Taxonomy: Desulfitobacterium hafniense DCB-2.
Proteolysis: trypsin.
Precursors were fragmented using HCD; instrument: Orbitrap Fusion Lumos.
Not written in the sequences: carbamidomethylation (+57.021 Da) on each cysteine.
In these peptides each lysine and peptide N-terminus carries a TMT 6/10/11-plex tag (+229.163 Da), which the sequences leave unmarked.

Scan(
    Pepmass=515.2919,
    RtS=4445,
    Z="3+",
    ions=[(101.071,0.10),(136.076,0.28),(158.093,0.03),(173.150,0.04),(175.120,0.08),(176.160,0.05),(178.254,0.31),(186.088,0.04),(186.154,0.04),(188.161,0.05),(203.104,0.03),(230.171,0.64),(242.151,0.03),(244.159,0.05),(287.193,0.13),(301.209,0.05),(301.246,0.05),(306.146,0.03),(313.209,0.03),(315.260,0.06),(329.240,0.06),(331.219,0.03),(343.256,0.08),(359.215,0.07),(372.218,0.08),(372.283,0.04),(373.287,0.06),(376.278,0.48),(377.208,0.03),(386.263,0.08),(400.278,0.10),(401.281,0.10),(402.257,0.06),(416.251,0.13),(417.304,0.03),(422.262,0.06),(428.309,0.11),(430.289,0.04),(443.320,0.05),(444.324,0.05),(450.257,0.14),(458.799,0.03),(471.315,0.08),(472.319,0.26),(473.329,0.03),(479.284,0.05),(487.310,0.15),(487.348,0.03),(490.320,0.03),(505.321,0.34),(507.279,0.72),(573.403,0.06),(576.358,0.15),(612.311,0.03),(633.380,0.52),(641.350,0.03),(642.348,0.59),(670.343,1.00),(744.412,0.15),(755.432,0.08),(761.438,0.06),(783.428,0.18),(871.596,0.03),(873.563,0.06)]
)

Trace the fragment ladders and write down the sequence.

The precursor appears at m/z 515.2919 with charge 3+; its neutral mass is 1542.854 Da.

y ladder, read from the C-terminal end, beginning with water plus a proton (19.018):
y1 376.278: +357.260 = K(+229.16)
y2 505.321: +129.043 = E
y3 576.358: +71.037 = A
y4 633.380: +57.022 = G
y5 761.438: +128.058 = Q
What is left from the last y ion to MH+: 782.42 = a gap that this step does not resolve

b ladder, starting at 1.007 for a proton, read from the N-terminus:
b1 287.193: +286.186 = G with the terminal +229.16
b2 450.257: +163.064 = Y
b3 507.279: +57.022 = G
b4 670.343: +163.064 = Y
b5 783.428: +113.085 = L/I

The matched sequence, GYGYLQGAEK, has a theoretical mass of 1542.845 Da. The steps do not tell L from I, so the letters chosen there are not shown by the ladders.

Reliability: 99%
Fragment matches:
b4: 670.34
b3: 507.28
cleaved tag: 230.17
a4: 642.35
y4: 633.38
y1: 376.28
y2: 505.32
Imm-Y: 136.08
b5: 783.43
y2-H2O: 487.31
y3: 576.36
y5-NH3: 744.41
b2: 450.26
b1: 287.19
Imm-Q: 101.07
y5-H2O++: 372.22
a5: 755.43
a2: 422.26
y5: 761.44
a3: 479.28
y2-H2O++: 244.16
QG internal: 186.09
LQ internal: 242.15
QG-CO internal: 158.09